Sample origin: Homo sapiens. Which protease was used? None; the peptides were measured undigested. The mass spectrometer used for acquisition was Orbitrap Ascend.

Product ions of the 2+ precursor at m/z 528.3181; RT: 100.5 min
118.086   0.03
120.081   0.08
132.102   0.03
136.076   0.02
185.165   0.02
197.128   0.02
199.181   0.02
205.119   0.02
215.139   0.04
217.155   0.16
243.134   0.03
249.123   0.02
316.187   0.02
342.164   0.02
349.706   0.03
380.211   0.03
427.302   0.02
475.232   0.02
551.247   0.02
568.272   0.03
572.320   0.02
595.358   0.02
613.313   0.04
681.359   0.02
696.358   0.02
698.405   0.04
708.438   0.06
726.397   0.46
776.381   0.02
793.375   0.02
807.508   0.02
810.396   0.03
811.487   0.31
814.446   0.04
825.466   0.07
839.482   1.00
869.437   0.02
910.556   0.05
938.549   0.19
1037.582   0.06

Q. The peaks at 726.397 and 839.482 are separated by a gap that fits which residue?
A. The spacing of 113.085 matches leucine or isoleucine (L/I), whose residue mass is 113.084.

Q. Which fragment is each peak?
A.
m/z 839.48: b7
m/z 726.40: b6
m/z 811.49: a7
m/z 938.55: b8
m/z 217.16: y2
m/z 708.44: int(PRDILI)
m/z 910.56: a8
m/z 698.41: a6
m/z 613.31: b5
m/z 118.09: y1
m/z 595.36: int(PRDIL)

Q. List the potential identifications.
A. MPRDILIVV
Posterior probability: 0.99

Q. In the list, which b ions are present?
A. b5, b6, b7 and b8.